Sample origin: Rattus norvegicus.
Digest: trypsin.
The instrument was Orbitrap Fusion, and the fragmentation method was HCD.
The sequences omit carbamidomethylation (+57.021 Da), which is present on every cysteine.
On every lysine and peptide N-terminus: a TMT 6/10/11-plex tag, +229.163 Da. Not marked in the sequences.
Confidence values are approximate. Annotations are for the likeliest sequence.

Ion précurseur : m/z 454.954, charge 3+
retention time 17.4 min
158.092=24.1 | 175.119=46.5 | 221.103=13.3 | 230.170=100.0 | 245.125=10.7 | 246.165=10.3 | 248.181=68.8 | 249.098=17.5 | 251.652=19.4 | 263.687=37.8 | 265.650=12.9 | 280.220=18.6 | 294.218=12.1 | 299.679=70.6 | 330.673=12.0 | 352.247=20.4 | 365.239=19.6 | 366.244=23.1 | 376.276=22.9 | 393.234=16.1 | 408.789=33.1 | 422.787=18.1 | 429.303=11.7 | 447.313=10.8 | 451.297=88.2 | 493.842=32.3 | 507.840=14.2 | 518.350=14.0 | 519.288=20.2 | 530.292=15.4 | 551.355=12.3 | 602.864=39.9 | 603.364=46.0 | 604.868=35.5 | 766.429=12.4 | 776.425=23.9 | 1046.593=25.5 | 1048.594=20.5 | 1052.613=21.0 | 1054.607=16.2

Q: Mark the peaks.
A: 175.12 is y1 +R | 519.29 is y5 | 776.43 is y8 +GSL | 294.22 is b1^2 +K | 366.24 is b3^2 +GS | 422.79 is b4^2 +L | 451.30 is b5^2 +G | 507.84 is b6^2 +I | 551.36 is b7^2 +S | 158.09 is y1-NH3 | 245.13 is y2-NH3 | 230.17 is tag ion

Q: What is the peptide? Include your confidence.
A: KGSLGISSR - almost certain

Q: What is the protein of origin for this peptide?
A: Rho guanine nucleotide exchange factor 1 (Arhgef1, Q9Z1I6), residues 299 to 307.